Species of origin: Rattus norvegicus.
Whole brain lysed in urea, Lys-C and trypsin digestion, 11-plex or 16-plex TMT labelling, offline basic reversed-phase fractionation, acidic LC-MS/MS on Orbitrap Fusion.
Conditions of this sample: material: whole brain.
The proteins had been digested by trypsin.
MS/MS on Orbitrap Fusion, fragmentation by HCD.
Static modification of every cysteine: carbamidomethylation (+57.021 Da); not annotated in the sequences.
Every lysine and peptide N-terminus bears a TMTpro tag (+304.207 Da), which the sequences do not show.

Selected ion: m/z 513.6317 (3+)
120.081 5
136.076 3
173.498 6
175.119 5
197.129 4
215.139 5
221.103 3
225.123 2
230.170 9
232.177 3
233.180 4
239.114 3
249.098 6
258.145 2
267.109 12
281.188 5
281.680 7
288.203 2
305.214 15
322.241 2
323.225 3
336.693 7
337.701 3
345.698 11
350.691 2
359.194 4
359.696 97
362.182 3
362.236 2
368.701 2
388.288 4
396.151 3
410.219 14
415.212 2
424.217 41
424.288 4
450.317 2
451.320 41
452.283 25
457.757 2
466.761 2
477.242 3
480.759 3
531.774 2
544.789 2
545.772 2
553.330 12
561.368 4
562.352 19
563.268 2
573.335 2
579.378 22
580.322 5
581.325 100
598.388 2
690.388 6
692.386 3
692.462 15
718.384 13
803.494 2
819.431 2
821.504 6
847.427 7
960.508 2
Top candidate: FEHELQK
Confidence in the match: 99%
Modified residues: only the fixed ones
Elemental formula: C58[13C]14H113N13[15N]4O19
Theoretical neutral mass: 1537.8750 Da
Share of listed intensity explained: 78%
Cleavages seen: 6 of 6
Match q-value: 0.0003
Protein: MTCL family member 3 (Mtcl3, A0ABK0L8H3)
Precursor neutral mass: 1537.873 Da
Stretches of unproven order: none
Ion assignments:
120.081 5 imm. F
136.076 3 unknown
173.498 6 unknown
175.119 5 unknown
197.129 4 unknown
215.139 5 unknown
221.103 3 unknown
225.123 2 unknown
230.170 9 unknown
232.177 3 unknown
233.180 4 unknown
239.114 3 EH-CO internal
249.098 6 EH-H2O internal
258.145 2 unknown
267.109 12 EH internal
281.188 5 unknown
281.680 7 y2-NH3^2
288.203 2 unknown
305.214 15 cleaved tag
322.241 2 unknown
323.225 3 unknown
336.693 7 unknown
337.701 3 unknown
345.698 11 unknown
350.691 2 b3-H2O^2
359.194 4 unknown
359.696 97 b3^2
362.182 3 unknown
362.236 2 unknown
368.701 2 unknown
388.288 4 unknown
396.151 3 EHE internal
410.219 14 unknown
415.212 2 b4-H2O^2
424.217 41 b4^2
424.288 4 a1
450.317 2 unknown
451.320 41 y1
452.283 25 b1
457.757 2 unknown
466.761 2 unknown
477.242 3 unknown
480.759 3 b5^2
531.774 2 unknown
544.789 2 b6^2
545.772 2 unknown
553.330 12 a2
561.368 4 y2-H2O
562.352 19 y2-NH3
563.268 2 unknown
573.335 2 unknown
579.378 22 y2
580.322 5 unknown
581.325 100 b2
598.388 2 unknown
690.388 6 a3
692.386 3 unknown
692.462 15 y3
718.384 13 b3
803.494 2 y4-H2O
819.431 2 a4
821.504 6 y4
847.427 7 b4
960.508 2 b5